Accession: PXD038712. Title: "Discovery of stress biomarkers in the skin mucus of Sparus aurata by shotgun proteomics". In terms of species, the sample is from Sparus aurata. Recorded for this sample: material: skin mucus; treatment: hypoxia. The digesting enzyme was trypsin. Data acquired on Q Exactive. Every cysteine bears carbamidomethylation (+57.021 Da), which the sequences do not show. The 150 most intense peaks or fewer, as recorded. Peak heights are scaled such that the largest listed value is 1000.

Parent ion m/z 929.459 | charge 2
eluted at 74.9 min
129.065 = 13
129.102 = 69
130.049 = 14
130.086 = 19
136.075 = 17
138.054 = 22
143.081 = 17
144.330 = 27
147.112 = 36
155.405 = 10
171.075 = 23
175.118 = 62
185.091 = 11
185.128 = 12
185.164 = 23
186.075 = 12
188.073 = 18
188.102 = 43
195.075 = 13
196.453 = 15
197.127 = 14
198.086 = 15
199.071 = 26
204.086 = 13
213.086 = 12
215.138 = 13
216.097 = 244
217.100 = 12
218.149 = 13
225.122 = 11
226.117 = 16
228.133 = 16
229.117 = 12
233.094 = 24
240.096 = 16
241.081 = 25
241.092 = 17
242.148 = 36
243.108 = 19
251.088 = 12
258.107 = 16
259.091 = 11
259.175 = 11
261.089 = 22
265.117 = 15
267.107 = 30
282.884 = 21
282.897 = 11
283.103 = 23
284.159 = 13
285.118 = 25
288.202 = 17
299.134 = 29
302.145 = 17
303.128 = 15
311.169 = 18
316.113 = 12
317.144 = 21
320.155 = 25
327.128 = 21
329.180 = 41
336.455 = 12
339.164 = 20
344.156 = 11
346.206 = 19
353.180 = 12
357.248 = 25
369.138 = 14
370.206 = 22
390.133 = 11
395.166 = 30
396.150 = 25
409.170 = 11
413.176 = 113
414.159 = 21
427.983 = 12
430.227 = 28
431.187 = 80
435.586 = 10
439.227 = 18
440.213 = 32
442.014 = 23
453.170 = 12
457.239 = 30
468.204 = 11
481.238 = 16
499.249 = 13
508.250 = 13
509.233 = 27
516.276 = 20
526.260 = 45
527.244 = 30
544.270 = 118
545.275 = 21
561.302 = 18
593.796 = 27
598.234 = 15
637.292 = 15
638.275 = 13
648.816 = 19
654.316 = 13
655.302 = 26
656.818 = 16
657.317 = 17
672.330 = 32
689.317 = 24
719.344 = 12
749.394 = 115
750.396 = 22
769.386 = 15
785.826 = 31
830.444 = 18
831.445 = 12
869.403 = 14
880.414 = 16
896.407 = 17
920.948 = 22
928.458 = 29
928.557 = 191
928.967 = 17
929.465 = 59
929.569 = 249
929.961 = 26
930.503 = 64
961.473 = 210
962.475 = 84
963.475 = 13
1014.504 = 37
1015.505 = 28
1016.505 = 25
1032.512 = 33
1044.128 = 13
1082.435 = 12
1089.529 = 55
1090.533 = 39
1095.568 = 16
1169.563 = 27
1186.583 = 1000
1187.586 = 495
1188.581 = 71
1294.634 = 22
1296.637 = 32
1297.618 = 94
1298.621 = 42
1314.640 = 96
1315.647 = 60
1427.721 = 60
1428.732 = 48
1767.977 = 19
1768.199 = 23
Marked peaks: 175.118 is y(1), 288.202 is y(2), 749.394 is y(6), 961.473 is y(8), 481.238 is y(8) 2+, 1032.512 is y(9), 1089.529 is y(10), 1186.583 is y(11), 593.796 is y(11) 2+, 1314.640 is y(12), 1427.721 is y(13), 216.097 is b(2), 303.128 is b(3), 431.187 is b(4), 544.270 is b(5), 672.330 is b(6), 769.386 is b(7), 1014.504 is y(9)-H2O, 508.250 is y(9)-NH3 2+, 1169.563 is y(11)-NH3, 1296.637 is y(12)-H2O, 648.816 is y(12)-H2O 2+, 198.086 is b(2)-H2O, 199.071 is b(2)-NH3, 285.118 is b(3)-H2O, 413.176 is b(4)-H2O, 414.159 is b(4)-NH3, 526.260 is b(5)-H2O, 527.244 is b(5)-NH3, 654.316 is b(6)-H2O, 655.302 is b(6)-NH3, 880.414 is b(9)-NH3, 188.102 is a(2), 516.276 is a(5), 920.948 is precursor-NH3 2+, 129.065 is internal GA, 185.091 is internal PD-CO, 213.086 is internal PD, 226.117 is internal QP, 242.148 is internal QL, 299.134 is internal TSQ-H2O, 311.169 is internal SQL-H2O, 317.144 is internal TSQ, 329.180 is internal SQL, 370.206 is internal QLQ, 430.227 is internal TSQL, 457.239 is internal SQLQ, 217.100 is b(2) isotope, 545.275 is b(5) isotope, 750.396 is y(6) isotope, 962.475 is y(8) isotope, 963.475 is y(8) 2nd isotope, 1015.505 is y(9)-H2O isotope, 1016.505 is y(9)-H2O 2nd isotope, 1090.533 is y(10) isotope, 1187.586 is y(11) isotope, 1188.581 is y(11) 2nd isotope, 1315.647 is y(12) isotope, 1428.732 is y(13) isotope
Proposed sequence: NTSQLQPGAPDTSCILR - firm, 98%
Modifications: only the fixed ones
Formula: C76H128N24O28S
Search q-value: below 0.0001
Protein's organism: Sparus aurata
Observed mass: 1856.903 Da
Order not shown by the fragments: N1-T2, P10-D11, T12-I15